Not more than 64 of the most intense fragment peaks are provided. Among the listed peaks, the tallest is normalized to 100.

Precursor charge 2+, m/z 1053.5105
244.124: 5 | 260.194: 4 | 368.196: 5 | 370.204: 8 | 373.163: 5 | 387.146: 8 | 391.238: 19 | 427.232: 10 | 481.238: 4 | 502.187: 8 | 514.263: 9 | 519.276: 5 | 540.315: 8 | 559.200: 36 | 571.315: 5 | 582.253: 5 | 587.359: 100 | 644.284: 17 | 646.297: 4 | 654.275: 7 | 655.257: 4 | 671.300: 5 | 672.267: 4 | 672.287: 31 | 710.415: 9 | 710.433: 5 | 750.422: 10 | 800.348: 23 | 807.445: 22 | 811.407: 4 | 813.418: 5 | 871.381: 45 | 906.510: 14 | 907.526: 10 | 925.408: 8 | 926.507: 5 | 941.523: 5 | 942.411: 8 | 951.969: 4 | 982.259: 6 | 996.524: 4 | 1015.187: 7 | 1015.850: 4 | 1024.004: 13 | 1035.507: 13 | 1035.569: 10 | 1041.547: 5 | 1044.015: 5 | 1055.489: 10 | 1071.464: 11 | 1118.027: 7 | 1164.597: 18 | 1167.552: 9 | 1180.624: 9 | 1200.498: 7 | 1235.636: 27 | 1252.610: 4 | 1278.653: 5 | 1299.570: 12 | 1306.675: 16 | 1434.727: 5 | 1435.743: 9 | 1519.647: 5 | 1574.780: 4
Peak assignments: 260.19 y2 +IK; 391.24 y3 +M; 587.36 y5 +PV; 750.42 y6 +Y; 807.45 y7 +G; 906.51 y8 +V; 1035.57 y9 +E; 1164.60 y10 +E; 1235.64 y11 +A; 1306.68 y12 +A; 1434.73 y13 +Q; 387.15 b3 +[+57.0215]-DVD; 559.20 b5 +DG; 672.29 b6 +L; 800.35 b7 +Q; 871.38 b8 +A; 942.41 b9 +A; 1071.46 b10 +E; 1200.50 b11 +E; 1299.57 b12 +V; 1519.65 b14 +GY; 654.28 b6-H2O; 644.28 a6
Likeliest peptide: [+57.0215]-DVDDGLQAAEEVGYPVMIK
Estimated confidence: 70%
Next best: -

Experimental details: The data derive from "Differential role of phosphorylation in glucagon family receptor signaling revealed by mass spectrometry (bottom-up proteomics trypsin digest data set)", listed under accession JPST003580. Origin (species): Homo sapiens. Conditions of this sample: strain: FreeStyle 293-F; material: cells; treatment: biotinylated GCGR antagonist; dose: 1 µM; time: 10 min. The proteins had been digested by trypsin.